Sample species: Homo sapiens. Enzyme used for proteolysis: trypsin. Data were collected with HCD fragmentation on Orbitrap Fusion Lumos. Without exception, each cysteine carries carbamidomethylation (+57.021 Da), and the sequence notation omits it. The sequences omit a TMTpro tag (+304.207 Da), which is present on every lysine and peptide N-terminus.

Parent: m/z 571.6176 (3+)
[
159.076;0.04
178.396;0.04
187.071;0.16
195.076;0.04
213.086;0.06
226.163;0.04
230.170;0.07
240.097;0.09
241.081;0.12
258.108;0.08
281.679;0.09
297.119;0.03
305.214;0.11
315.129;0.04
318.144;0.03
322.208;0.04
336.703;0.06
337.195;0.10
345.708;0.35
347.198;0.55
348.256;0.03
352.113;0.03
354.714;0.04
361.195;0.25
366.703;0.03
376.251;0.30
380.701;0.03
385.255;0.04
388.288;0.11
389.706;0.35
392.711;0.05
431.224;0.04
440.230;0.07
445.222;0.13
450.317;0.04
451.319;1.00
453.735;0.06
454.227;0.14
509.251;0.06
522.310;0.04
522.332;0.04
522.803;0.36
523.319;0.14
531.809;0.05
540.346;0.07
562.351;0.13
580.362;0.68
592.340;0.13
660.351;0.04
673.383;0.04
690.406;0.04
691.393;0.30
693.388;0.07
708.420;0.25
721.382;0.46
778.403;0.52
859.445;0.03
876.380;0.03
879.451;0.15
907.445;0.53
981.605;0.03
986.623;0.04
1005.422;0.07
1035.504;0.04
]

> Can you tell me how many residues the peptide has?
Its length is 9 residues.

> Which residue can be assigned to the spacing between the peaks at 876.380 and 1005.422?
They sit 129.042 apart, and that matches glutamate (E) (residue mass 129.043).

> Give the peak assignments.
451.319 [y1] | 226.163 [y1²⁺] | 580.362 [y2] | 708.420 [y3] | 354.714 [y3²⁺] | 376.251 [b1] | 523.319 [b2] | 876.380 [b5] | 1005.422 [b6] | 562.351 [y2-H2O] | 281.679 [y2-H2O²⁺] | 690.406 [y3-H2O] | 691.393 [y3-NH3] | 345.708 [y3-H2O²⁺] | 592.340 [b3-H3PO4] | 721.382 [b4-H3PO4] | 778.403 [b5-H3PO4] | 907.445 [b6-H3PO4] | 1035.504 [b7-H3PO4] | 348.256 [a1] | 159.076 [int. EG-CO] | 187.071 [int. EG] | 240.097 [int. EQ-H2O] | 258.108 [int. EQ] | 297.119 [int. GEQ-H2O] | 315.129 [int. GEQ] | 305.214 [tag ion]

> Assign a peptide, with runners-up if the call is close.
AFS[+79.9663]EGEQEK - 0.99

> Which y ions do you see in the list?
y1, y2 and y3.

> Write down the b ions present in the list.
b1, b2, b5 and b6.

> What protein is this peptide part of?
Probable helicase senataxin (SETX, Q7Z333), residues 2637 to 2645.